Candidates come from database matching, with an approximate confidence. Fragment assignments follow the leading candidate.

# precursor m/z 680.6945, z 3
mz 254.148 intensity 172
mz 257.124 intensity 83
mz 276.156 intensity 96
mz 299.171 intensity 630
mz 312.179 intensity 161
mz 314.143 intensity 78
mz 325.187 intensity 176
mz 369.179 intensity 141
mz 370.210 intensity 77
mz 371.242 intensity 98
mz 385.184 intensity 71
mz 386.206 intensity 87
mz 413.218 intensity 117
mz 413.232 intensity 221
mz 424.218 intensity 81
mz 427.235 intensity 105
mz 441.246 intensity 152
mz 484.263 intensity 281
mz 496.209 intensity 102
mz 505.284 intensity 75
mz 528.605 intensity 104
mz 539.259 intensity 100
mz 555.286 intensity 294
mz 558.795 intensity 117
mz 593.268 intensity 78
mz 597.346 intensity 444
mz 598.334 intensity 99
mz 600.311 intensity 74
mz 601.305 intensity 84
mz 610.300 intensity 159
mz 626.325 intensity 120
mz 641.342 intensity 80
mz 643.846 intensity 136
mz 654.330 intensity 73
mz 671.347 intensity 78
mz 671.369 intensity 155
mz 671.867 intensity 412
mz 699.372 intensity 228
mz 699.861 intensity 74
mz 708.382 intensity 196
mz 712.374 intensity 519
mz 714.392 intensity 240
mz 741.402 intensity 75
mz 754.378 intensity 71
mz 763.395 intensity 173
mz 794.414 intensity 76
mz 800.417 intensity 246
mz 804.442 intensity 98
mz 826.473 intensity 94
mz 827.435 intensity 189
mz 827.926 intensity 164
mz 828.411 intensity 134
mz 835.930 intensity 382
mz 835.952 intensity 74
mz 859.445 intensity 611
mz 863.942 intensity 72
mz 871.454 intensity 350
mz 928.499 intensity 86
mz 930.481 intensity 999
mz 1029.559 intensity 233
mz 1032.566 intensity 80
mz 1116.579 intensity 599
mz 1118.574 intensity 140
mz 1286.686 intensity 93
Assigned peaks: 257.124 = QQ internal; 299.171 = b3; 312.179 = y2; 370.210 = b4; 385.184 = AGQQ internal; 386.206 = QGLS internal; 424.218 = b5-NH3; 441.246 = b5; 484.263 = y4; 558.795 = y10 2+; 597.346 = y5; 598.334 = a7; 626.325 = b7; 643.846 = y12 2+; 712.374 = y6; 754.378 = b8; 763.395 = y14-NH3 2+; 800.417 = y15 2+; 835.930 = y16 2+; 859.445 = y7; 871.454 = y17 2+; 930.481 = y8; 1029.559 = y9; 1116.579 = y10; 1286.686 = y12
Possible sequences:
1) ANLAAGQQGLSVAFDLATHR, 99%
Molecular formula: C88H142N28O28
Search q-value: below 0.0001
Stretches of unproven order: A1-L3, G6-Q7, G9-L10, A17-T18, H19-R20

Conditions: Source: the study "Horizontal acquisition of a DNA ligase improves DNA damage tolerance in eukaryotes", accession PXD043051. Derived from Adineta vaga. Experimental condition: material: whole animal soluble protein extract. Cleavage enzyme: trypsin. Source instrument: timsTOF Pro.